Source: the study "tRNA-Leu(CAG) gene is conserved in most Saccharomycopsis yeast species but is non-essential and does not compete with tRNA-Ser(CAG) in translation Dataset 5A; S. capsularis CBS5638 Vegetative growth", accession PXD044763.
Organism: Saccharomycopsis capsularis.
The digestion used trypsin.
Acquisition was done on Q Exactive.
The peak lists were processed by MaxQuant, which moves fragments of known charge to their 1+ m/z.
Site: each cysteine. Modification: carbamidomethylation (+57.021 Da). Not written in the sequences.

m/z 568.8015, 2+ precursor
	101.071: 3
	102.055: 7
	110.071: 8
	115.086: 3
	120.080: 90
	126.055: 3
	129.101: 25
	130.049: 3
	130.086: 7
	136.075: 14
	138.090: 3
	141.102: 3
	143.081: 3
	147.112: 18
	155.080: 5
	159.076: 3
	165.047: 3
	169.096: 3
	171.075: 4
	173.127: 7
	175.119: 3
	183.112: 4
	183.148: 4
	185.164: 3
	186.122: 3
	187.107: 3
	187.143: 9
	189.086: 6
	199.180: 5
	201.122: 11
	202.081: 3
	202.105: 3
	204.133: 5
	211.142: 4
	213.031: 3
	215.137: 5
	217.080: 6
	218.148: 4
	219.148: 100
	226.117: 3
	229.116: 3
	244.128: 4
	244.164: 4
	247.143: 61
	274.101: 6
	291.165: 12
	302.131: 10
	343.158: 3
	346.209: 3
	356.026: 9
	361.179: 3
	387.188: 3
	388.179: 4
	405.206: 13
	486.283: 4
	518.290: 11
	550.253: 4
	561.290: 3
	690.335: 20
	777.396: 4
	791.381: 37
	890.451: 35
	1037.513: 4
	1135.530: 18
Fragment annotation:
120.080  imm F
129.101  y1-H2O
130.086  y1-NH3
147.112  y1
159.076  TG internal
173.127  VT-CO internal
183.112  VT-H2O internal
186.122  y2-H2O
187.107  y2-NH3
201.122  VT internal
202.081  NS internal
204.133  y2
219.148  a2
229.116  DL internal
247.143  b2
274.101  TGD internal
291.165  y3
343.158  DLN internal
346.209  b3
387.188  y8-H2O²⁺
388.179  y4-NH3
405.206  y4
518.290  y5
690.335  y7
791.381  y8
890.451  y9
1037.513  y10
ID: VFVTGDLNSGK
Confidence in the match: 99%
Calculated mass: 1135.5873 Da
Precursor mass error: +1.0 ppm
Explained intensity: 73%
Bonds covered: 9 of 10
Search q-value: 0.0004
Source protein: Mitofusin (DASC09_000040, A0AAV5QD90)
Stretches of unproven order: G5-D6